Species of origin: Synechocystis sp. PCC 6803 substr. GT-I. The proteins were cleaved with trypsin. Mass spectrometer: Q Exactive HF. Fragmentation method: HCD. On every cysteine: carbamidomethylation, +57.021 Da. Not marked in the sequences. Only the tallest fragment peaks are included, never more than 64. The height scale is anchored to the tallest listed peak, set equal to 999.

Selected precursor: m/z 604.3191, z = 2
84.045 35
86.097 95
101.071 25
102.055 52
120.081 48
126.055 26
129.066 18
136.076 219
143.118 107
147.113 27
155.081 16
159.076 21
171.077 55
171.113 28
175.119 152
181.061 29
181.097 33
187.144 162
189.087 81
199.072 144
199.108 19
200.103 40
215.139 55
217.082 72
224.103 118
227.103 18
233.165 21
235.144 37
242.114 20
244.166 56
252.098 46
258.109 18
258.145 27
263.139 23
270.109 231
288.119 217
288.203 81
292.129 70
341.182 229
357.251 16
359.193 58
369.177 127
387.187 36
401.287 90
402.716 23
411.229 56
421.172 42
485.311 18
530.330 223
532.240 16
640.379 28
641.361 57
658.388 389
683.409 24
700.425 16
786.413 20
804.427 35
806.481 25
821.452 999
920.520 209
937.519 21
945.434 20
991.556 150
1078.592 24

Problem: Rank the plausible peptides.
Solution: ESAVYQEILR [99%]

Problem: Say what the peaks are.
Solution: 84.045 (immonium E-H2O) | 86.097 (immonium L/I) | 101.071 (immonium Q) | 102.055 (a1) | 136.076 (immonium Y) | 143.118 (int. AV-CO) | 159.076 (int. SA) | 171.113 (int. AV) | 175.119 (y1) | 189.087 (a2) | 199.072 (b2-H2O) | 217.082 (b2) | 235.144 (int. VY-CO) | 258.109 (int. QE) | 258.145 (int. SAV) | 263.139 (int. VY) | 270.109 (b3-H2O) | 288.119 (b3) | 288.203 (y2) | 292.129 (int. YQ) | 359.193 (a4) | 369.177 (b4-H2O) | 387.187 (b4) | 401.287 (y3) | 402.716 (y6-NH3^2) | 411.229 (y6^2) | 421.172 (int. YQE) | 530.330 (y4) | 532.240 (b5-H2O) | 640.379 (y5-H2O) | 641.361 (y5-NH3) | 658.388 (y5) | 804.427 (y6-NH3) | 821.452 (y6) | 920.520 (y7) | 991.556 (y8) | 1078.592 (y9)

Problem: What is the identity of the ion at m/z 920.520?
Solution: For m/z 920.520, the assignment is y7: the last 7 residues (VYQEILR), charge 1+.

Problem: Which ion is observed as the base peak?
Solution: You are looking at y6 at m/z 821.452, which corresponds to the last 6 residues (YQEILR), charge 1+.

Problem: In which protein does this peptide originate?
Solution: Slr1712 protein (slr1712, P73838), residues 199 to 208 (shared; other genes: 1).